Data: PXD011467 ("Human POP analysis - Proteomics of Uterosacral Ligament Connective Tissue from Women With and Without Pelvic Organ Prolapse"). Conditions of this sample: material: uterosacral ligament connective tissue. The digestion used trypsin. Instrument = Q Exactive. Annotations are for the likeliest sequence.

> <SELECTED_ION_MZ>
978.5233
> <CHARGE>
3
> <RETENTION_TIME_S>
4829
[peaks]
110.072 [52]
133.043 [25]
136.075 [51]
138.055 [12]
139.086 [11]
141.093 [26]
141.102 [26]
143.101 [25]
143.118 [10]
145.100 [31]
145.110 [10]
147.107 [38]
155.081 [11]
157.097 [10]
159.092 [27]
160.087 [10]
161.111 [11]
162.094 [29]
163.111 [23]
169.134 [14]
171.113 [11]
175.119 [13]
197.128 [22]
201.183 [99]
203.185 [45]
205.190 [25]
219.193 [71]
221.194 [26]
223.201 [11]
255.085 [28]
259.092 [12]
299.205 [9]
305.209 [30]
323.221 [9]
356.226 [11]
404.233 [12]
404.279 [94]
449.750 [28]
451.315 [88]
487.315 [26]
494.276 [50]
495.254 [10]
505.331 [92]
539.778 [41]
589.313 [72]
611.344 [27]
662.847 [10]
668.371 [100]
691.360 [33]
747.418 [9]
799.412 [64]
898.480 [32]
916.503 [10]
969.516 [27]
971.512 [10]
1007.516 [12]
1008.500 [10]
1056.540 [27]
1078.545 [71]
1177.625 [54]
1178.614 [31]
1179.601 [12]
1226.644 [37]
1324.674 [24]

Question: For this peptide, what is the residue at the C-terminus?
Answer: K = lysine.

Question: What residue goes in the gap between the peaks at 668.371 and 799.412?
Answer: Here the gap is 131.041, a match for methionine (M) with its residue mass of 131.040.

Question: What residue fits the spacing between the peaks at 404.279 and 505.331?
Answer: The residue matching the gap of 101.052 is threonine (T), residue mass 101.048.

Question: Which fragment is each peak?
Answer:
451.315 y1
611.344 y2
668.371 y3
799.412 y4
898.480 y5
449.750 y5(2+)
969.516 y6
1056.540 y7
1226.644 y9
404.279 b1
505.331 b2
1007.516 b7
1078.545 b8
1177.625 b9
1324.674 b10
487.315 b2-H2O
143.118 int AV-CO
155.081 int PG
157.097 int GV
171.113 int AV
133.043 imm(C(cam))

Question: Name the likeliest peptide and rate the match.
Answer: [iTRAQ8plex]-VTPGSTC[Carbamidomethyl]AVFGLGGVGLSAVMGC[Carbamidomethyl]K[iTRAQ8plex]
Reliability: 99%